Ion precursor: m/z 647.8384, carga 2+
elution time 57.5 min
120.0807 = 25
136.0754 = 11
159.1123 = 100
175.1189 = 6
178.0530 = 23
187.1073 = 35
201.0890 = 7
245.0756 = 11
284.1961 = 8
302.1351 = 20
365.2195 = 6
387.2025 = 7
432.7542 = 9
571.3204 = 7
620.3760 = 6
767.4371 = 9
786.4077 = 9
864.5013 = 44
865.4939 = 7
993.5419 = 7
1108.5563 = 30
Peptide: SVDEPFAALAFK, 99%
Modified residues: none | Formula: C61H91N13O18 | Protein: Elongation factor G (fusA, A0A9R0NRC4) | Protein positions: 307-318 | Taxon: Amycolatopsis mediterranei
Annotated peaks: 159.1123 a2; 864.5013 y8; 187.1073 b2; 1108.5563 y10; 120.0807 Imm-F; 302.1351 b3; 245.0756 internal-DE; 432.7542 y8++; 767.4371 y7; 571.3204 internal-PFAALA; 387.2025 internal-PFAA; 993.5419 y9; 620.3760 y6; 365.2195 y3

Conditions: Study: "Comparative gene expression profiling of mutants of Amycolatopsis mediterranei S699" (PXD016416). Organism(s): Amycolatopsis mediterranei S699. The sample: material: cells. The sample was digested using trypsin. Data acquired on Q Exactive.